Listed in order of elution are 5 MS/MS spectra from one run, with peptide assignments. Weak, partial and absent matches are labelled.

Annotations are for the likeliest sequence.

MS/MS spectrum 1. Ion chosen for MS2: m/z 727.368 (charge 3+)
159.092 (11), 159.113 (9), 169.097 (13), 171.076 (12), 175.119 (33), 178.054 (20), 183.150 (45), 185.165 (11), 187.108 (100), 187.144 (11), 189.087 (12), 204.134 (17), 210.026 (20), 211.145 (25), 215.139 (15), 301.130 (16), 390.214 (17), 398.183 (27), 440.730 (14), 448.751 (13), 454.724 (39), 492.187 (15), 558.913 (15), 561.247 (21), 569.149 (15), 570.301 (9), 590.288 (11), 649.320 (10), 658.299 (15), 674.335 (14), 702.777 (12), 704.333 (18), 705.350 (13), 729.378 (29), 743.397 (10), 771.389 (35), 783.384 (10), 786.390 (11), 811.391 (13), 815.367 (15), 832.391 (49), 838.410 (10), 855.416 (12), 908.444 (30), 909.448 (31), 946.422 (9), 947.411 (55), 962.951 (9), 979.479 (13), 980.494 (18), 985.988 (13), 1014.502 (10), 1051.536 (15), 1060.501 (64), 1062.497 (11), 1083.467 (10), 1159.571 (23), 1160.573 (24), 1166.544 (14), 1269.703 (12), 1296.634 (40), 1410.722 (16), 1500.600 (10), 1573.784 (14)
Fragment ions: {"175.119": "y1 +R", "590.288": "y5", "704.333": "y6 +N", "832.391": "y7 +Q", "947.411": "y8 +D", "1060.501": "y9 +L", "1159.571": "y10 +V", "1296.634": "y11 +H", "705.350": "y12++ +I", "855.416": "y14++ +HY", "211.145": "b2 +IP", "771.389": "b6", "815.367": "y7-NH3", "1573.784": "b13-NH3", "183.150": "a2", "398.183": "internal-PYH", "561.247": "internal-PYHY", "658.299": "internal-PPYHY", "811.391": "internal-PYHYIH", "1160.573": "y10 isotope"}
Proposed sequence: IPPYHYIHVLDQNSNVS(fo)R [tentative, 45%] / IPPYHYIHVLDQNS(fo)NVSR [tentative, 45%]

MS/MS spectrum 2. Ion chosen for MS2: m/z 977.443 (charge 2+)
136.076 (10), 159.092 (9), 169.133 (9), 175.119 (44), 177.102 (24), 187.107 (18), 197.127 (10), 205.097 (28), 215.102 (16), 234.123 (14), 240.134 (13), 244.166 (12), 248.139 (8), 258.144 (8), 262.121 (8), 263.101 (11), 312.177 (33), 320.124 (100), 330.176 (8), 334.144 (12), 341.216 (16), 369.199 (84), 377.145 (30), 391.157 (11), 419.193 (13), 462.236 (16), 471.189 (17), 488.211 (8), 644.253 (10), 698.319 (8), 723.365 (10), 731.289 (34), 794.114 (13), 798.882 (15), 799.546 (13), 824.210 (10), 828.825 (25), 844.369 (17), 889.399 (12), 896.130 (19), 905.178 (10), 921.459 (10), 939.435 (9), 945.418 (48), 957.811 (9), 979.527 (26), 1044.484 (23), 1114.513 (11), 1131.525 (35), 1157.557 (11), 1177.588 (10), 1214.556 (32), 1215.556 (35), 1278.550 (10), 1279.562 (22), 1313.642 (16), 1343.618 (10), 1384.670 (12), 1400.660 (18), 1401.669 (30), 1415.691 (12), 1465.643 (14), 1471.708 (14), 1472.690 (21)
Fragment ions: {"175.119": "y1 +R", "369.199": "y2 +H(cam)", "644.253": "y4 +C(cam)D", "731.289": "y5 +S", "844.369": "y6 +L", "945.418": "y7 +T", "1044.484": "y8 +V", "1131.525": "y9 +S", "1278.550": "y10 +M(ox)", "205.097": "b2 +GF", "320.124": "b3 +D", "419.193": "b4 +V", "1214.556": "y10-CH4SO", "1400.660": "y12-CH4SO", "177.102": "a2", "240.134": "internal-VAS-H2O", "258.144": "internal-VAS", "334.144": "internal-SVM(ox)", "1215.556": "y10-CH4SO isotope", "1401.669": "y12-CH4SO isotope"}
Proposed sequence: GFDVASVM(ox)SVTLSC(cam)DH(cam)R [fair, 65%] / GFDVASVM(ox)SVTLSC(cam)D(cam)HR [speculative, 10%]

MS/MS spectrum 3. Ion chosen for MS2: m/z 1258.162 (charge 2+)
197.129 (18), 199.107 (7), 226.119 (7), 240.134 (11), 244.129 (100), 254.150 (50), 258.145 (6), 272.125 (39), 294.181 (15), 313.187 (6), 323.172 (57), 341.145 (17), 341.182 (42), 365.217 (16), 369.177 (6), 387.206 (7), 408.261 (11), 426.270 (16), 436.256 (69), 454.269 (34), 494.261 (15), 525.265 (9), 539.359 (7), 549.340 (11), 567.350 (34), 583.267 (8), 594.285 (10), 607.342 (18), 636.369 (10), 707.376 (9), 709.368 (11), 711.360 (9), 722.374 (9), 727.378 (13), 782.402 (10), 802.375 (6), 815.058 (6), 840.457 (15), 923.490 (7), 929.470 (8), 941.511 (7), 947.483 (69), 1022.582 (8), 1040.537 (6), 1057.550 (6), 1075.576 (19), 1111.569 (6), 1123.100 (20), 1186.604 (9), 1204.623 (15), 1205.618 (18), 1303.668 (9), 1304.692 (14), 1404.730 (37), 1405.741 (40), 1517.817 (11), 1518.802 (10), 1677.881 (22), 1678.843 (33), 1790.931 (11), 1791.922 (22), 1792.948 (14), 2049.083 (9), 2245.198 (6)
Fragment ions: {"294.181": "y2 +FK", "365.217": "y3 +A", "494.261": "y4 +E", "607.342": "y5 +I", "722.374": "y6 +D", "947.483": "y8 +PQ", "1075.576": "y9 +K", "1204.623": "y10 +E", "1303.668": "y11 +V", "1404.730": "y12 +T", "1517.817": "y13 +I", "1790.931": "y15 +IC(cam)", "272.125": "b2 +D(cam)V", "369.177": "b3 +P", "525.265": "b5 +VG", "1111.569": "b10", "929.470": "y8-H2O", "1057.550": "y9-H2O", "1186.604": "y10-H2O", "594.285": "b6-H2O", "707.376": "b7-H2O", "244.129": "a2", "341.182": "a3", "197.129": "internal-VP", "226.119": "internal-PQ", "240.134": "internal-EK-H2O", "254.150": "internal-PVG", "258.145": "internal-EK", "341.145": "internal-PQD", "387.206": "internal-IIC(cam)", "567.350": "internal-PVGSII", "583.267": "internal-PQDIE", "1205.618": "y10 isotope", "1405.741": "y12 isotope", "1791.922": "y15 isotope"}
Proposed sequence: D(cam)VPVGSIIC(cam)ITVEKPQDIEAFK [tentative, 60%] / (cam)-DVPVGSIIC(cam)ITVEKPQDIEAFK [speculative, 15%]

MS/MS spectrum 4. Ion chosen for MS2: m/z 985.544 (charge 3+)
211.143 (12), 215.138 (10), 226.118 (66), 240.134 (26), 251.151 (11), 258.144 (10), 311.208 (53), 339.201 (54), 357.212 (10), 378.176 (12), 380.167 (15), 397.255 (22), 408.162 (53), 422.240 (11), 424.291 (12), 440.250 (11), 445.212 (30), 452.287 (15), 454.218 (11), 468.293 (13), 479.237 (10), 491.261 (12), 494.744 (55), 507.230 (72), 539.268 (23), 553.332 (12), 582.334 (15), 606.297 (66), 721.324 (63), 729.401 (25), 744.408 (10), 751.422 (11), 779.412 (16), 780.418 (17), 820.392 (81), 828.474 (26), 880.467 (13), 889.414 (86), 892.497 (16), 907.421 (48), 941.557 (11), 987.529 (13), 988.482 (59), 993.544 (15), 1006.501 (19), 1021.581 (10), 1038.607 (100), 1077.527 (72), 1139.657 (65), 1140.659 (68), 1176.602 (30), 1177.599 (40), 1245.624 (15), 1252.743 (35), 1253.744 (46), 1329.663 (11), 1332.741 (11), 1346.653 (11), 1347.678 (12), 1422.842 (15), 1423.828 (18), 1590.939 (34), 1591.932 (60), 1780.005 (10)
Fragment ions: {"397.255": "y3 +HIK", "468.293": "y4 +A", "582.334": "y5 +N", "729.401": "y6 +F", "828.474": "y7 +V", "941.557": "y8 +I", "1038.607": "y9 +P", "1139.657": "y10 +T", "1252.743": "y11 +I", "1422.842": "y13 +GL", "1590.939": "y15 +PA", "408.162": "b3 +(fo)-QNH", "507.230": "b4 +V", "606.297": "b5 +V", "721.324": "b6 +D", "820.392": "b7 +V", "907.421": "b8 +S", "454.218": "b8++", "1006.501": "b9 +V", "1077.527": "b10 +A", "539.268": "b10++", "1176.602": "b11 +V", "1021.581": "y9-NH3", "889.414": "b8-H2O", "445.212": "b8-H2O++", "988.482": "b9-H2O", "494.744": "b9-H2O++", "1245.624": "b12-H2O", "1346.653": "b13-H2O", "380.167": "a3", "479.237": "a4", "211.143": "internal-PI", "215.138": "internal-IT", "226.118": "internal-PAG", "240.134": "internal-SVA-H2O", "251.151": "internal-HI", "258.144": "internal-SVA", "339.201": "internal-PAGL", "357.212": "internal-VSVA", "452.287": "internal-PAGLI", "553.332": "internal-PAGLIT", "1140.659": "y10 isotope", "1177.599": "b11 isotope", "1253.744": "y11 isotope", "1591.932": "y15 isotope"}
Proposed sequence: (fo)-QNHVVDVSVAVSTPAGLITPIVFNAHIK [good, 90%]

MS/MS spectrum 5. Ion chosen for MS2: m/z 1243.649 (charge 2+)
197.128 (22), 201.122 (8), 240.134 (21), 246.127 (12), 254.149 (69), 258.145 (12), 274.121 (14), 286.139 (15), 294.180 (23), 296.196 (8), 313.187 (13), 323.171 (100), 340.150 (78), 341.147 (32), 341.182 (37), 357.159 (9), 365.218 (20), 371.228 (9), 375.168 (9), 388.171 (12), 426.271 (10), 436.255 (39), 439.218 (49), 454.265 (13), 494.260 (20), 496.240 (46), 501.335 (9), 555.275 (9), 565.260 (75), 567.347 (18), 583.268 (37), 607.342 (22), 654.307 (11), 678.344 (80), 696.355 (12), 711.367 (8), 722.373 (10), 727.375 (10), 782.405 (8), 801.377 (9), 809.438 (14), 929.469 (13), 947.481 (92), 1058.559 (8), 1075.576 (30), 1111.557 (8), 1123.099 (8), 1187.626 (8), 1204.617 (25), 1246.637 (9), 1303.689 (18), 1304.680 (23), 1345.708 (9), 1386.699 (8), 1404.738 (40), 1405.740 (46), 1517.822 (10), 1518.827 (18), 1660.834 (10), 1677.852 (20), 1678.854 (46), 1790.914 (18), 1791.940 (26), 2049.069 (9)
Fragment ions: {"294.180": "y2 +FK", "365.218": "y3 +A", "494.260": "y4 +E", "607.342": "y5 +I", "722.373": "y6 +D", "947.481": "y8 +PQ", "1075.576": "y9 +K", "1204.617": "y10 +E", "1303.689": "y11 +V", "1404.738": "y12 +T", "1517.822": "y13 +I", "1677.852": "y14 +C(cam)", "1790.914": "y15 +I", "340.150": "b3 +(fo)-DVP", "439.218": "b4 +V", "496.240": "b5 +G", "583.268": "b6 +S", "696.355": "b7 +I", "809.438": "b8 +I", "929.469": "y8-H2O", "1058.559": "y9-NH3", "1660.834": "y14-NH3", "565.260": "b6-H2O", "678.344": "b7-H2O", "555.275": "a6", "197.128": "internal-VP", "201.122": "internal-SI", "240.134": "internal-EK-H2O", "246.127": "internal-IC(cam)-CO", "254.149": "internal-PVG", "258.145": "internal-EK", "274.121": "internal-IC(cam)", "296.196": "internal-VPV", "341.147": "internal-PQD", "341.182": "internal-PVGS", "357.159": "internal-C(cam)IT-H2O", "371.228": "internal-GSII", "375.168": "internal-C(cam)IT", "454.265": "internal-VEKP", "567.347": "internal-PVGSII", "654.307": "internal-PQDIEA", "1405.740": "y12 isotope", "1518.827": "y13 isotope"}
Proposed sequence: (fo)-DVPVGSIIC(cam)ITVEKPQDIEAFK [good, 90%]

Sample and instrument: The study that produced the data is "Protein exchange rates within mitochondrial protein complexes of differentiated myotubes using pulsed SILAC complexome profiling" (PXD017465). The sample was taken from Mus musculus. The sample: strain: C2C12; material: differentiated myotubes, mitochondrial fraction; treatment: pulsed SILAC heavy arginine and lysine; time: 7 hours labelling. Digestion enzyme: trypsin. Instrument and fragmentation method: Q Exactive, HCD.